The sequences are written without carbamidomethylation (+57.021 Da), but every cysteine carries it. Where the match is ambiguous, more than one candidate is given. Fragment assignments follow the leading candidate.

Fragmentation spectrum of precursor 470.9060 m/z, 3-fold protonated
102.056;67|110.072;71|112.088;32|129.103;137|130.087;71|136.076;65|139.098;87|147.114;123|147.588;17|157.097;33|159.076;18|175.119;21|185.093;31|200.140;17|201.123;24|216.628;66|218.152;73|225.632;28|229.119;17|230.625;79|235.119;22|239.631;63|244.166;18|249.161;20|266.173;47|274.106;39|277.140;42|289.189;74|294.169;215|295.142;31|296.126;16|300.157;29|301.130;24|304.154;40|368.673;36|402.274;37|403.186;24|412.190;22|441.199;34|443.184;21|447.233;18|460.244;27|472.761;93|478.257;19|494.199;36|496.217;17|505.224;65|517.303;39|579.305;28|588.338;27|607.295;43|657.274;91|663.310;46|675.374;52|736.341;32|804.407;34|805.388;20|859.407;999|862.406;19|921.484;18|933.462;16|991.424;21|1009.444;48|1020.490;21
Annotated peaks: 147.114 (y1 +K), 218.152 (y2 +A), 289.189 (y3 +A), 402.274 (y4 +I), 517.303 (y5 +D), 588.338 (y6 +A), 675.374 (y7 +S), 804.407 (y8 +E), 933.462 (y9 +E), 1020.490 (y10 +S), 294.169 (b2 +RH), 147.588 (b2++), 478.257 (b4 +PS), 239.631 (b4++), 607.295 (b5 +E), 304.154 (b5++), 736.341 (b6 +E), 368.673 (b6++), 412.190 (b7++ +S), 1009.444 (b9 +AD), 505.224 (b9++), 129.103 (y1-H2O), 130.087 (y1-NH3), 200.140 (y2-H2O), 201.123 (y2-NH3), 277.140 (b2-NH3), 460.244 (b4-H2O), 230.625 (b4-H2O++), 403.186 (b7-H2O++), 991.424 (b9-H2O), 496.217 (b9-H2O++), 266.173 (a2), 579.305 (a5), 157.097 (internal PS-CO), 159.076 (internal SA), 185.093 (internal PS), 229.119 (internal DI), 235.119 (internal HP), 274.106 (internal SAD), 300.157 (internal ADI), 443.184 (internal PSEE), 102.056 (Imm-E), 110.072 (Imm-H), 112.088 (Imm-R-NH3)
Top hit: RHPSEESADIAAK
Confidence: confident, 99%
Calculated mass: 1409.6899 Da
Precursor error: +4.4 ppm
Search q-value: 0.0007
Source protein: Pyrimidine-specific carbamoyl phosphate synthase-aspartate carbamoyl transferase (URA2, A0A1D8PTD1)
Residues: 2013-2025
Protein's organism: Candida albicans
Specificity: one end was not made by the enzyme
Order not shown by the fragments: R1-H2

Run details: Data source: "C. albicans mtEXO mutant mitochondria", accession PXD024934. Taxonomy: Candida albicans. Recorded for this sample: material: isolated mitochondria; extract: FASP trypsin digest. Digestion enzyme: trypsin. Peptides were fragmented with HCD and the spectra were recorded on LTQ Orbitrap Elite.